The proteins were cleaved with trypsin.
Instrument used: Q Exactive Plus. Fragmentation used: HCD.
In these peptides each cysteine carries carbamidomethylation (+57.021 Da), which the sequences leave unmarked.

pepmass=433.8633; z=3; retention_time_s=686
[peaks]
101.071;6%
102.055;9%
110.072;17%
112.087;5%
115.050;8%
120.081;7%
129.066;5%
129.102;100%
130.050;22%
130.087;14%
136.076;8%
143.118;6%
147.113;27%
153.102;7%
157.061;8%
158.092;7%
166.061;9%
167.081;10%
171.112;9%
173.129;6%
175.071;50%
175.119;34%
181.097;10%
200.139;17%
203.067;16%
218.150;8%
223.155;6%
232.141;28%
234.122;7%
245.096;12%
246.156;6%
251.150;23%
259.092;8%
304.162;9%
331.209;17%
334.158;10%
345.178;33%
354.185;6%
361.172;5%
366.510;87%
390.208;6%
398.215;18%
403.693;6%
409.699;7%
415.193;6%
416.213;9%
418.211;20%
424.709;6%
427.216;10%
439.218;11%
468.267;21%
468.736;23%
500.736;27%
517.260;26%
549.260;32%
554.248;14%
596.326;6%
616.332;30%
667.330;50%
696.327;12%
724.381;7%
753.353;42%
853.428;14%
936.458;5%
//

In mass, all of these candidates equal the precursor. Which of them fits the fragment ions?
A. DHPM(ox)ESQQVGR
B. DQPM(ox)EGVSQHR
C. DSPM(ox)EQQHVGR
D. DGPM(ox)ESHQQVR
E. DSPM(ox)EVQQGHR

C (DSPM(ox)EQQHVGR).

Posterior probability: 99%
Fragment matches:
y1 175.119
y2 232.141
y3 331.209
y4 468.267
y5 596.326
y6 724.381
y7 853.428
y7^2+ 427.216
y8^2+ 500.736
y8^3+ 334.158
y9^2+ 549.260
y9^3+ 366.510
b2 203.067
y1-NH3 158.092
y6-NH3^2+ 354.185
y7-H2O^2+ 418.211
y8-CH4SO 936.458
y8-CH4SO^2+ 468.736
y9-CH4SO^2+ 517.260
a2 175.071
imm Q 101.071
imm E 102.055
imm H 110.072
imm R-NH3 112.087